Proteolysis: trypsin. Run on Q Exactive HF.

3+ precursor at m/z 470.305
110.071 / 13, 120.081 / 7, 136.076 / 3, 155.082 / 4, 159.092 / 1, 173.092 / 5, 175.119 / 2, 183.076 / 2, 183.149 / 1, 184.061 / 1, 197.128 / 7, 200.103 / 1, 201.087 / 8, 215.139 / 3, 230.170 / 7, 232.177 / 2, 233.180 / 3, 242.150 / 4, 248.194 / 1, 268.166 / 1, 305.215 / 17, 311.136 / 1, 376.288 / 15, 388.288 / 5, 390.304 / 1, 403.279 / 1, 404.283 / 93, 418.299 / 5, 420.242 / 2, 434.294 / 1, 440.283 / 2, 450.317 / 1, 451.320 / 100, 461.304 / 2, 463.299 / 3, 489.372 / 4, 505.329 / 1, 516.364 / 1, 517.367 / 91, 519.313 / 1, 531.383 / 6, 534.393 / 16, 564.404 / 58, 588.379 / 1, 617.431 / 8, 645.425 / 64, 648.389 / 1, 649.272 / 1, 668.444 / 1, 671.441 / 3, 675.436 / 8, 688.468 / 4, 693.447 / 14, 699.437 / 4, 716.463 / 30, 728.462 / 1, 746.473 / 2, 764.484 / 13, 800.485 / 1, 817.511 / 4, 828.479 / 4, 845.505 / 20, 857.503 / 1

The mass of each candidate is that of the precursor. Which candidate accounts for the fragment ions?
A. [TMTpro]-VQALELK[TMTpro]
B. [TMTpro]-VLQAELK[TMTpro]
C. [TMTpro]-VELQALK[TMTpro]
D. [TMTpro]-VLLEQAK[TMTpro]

Pick B, [TMTpro]-VLQAELK[TMTpro]. The number of matched b and y ions is 6 for A, 9 for B, 4 for C and 3 for D.

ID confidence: 99%
Ions assigned: internal-AE-CO = 173.092; internal-AE-H2O = 183.076; internal-QA = 200.103; internal-AE = 201.087; internal-LQ = 242.150; cleaved tag = 305.215; a1 = 376.288; b1 = 404.283; y1-NH3 = 434.294; y1 = 451.320; a2 = 489.372; b2 = 517.367; y2 = 564.404; a3 = 617.431; b3 = 645.425; y3-H2O = 675.436; a4 = 688.468; y3 = 693.447; b4-NH3 = 699.437; b4 = 716.463; y4-H2O = 746.473; y4 = 764.484; a5 = 817.511; b5-NH3 = 828.479; b5 = 845.505